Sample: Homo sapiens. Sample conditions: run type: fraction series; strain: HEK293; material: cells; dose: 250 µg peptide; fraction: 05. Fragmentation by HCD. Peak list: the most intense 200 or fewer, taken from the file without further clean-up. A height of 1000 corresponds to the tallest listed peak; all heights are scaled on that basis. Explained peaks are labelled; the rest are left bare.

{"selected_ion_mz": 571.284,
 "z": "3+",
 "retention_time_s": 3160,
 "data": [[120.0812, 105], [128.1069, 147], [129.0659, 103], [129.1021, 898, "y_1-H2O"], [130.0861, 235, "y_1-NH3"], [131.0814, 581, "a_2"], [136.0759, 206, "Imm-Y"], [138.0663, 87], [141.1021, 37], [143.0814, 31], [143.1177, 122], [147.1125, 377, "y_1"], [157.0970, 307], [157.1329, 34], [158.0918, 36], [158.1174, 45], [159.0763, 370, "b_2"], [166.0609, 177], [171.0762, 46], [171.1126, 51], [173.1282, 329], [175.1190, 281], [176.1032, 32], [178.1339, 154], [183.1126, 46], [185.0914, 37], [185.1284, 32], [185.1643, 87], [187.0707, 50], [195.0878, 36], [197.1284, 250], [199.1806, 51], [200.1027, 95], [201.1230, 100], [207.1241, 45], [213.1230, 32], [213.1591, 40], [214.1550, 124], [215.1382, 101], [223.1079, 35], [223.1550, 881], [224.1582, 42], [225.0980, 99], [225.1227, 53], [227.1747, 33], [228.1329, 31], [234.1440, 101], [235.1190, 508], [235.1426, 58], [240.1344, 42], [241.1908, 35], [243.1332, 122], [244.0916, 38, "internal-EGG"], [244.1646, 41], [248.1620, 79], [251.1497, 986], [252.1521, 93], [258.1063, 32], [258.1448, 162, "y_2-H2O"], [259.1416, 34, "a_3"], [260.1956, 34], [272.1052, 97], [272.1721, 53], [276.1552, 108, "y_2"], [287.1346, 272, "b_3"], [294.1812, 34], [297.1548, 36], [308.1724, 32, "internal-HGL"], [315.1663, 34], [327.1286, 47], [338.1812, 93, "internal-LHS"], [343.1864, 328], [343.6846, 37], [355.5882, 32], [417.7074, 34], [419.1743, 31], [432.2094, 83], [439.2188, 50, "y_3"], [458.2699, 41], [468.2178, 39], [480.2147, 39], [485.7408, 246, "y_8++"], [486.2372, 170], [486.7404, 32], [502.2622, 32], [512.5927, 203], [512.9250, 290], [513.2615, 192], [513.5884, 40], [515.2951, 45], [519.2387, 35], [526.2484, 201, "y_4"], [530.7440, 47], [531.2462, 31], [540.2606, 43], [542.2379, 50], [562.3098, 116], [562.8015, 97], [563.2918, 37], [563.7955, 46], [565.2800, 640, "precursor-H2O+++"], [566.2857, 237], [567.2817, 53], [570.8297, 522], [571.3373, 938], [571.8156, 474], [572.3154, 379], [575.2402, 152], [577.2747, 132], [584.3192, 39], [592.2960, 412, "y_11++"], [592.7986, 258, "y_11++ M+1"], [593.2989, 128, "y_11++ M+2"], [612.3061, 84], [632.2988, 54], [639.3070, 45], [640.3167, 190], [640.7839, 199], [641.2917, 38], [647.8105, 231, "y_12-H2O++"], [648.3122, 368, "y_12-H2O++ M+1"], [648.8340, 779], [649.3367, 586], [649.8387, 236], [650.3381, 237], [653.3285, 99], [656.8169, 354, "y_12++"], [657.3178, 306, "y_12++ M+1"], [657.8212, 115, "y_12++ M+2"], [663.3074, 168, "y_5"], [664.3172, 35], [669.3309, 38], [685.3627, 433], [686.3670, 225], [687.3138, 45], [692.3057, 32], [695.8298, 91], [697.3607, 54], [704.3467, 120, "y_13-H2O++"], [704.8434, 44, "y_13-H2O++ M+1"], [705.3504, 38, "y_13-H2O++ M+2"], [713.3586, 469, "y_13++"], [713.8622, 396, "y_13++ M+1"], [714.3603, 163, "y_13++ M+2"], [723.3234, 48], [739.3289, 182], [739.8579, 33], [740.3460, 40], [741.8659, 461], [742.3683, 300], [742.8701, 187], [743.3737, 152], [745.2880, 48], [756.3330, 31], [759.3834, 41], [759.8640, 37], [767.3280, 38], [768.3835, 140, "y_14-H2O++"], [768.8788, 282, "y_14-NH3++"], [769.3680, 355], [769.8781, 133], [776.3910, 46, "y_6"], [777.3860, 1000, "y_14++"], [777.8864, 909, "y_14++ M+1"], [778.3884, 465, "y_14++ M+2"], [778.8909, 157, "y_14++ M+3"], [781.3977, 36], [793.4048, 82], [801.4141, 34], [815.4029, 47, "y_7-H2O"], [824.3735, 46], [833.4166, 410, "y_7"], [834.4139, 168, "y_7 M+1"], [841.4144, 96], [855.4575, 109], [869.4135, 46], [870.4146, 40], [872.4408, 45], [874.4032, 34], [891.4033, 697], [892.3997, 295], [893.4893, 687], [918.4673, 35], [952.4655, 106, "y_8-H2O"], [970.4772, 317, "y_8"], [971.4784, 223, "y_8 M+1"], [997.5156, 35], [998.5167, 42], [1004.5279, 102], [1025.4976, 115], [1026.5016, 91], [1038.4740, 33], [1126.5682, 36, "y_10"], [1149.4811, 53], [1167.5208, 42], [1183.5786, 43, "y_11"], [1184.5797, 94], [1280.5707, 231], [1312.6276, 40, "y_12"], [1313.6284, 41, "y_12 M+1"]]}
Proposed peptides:
#1 SAQIEGGVHGLHSYEK: 0.99
Mods: none | Molecular formula: C74H114N22O25 | Organism: Homo sapiens | Neutral mass: 1710.830 Da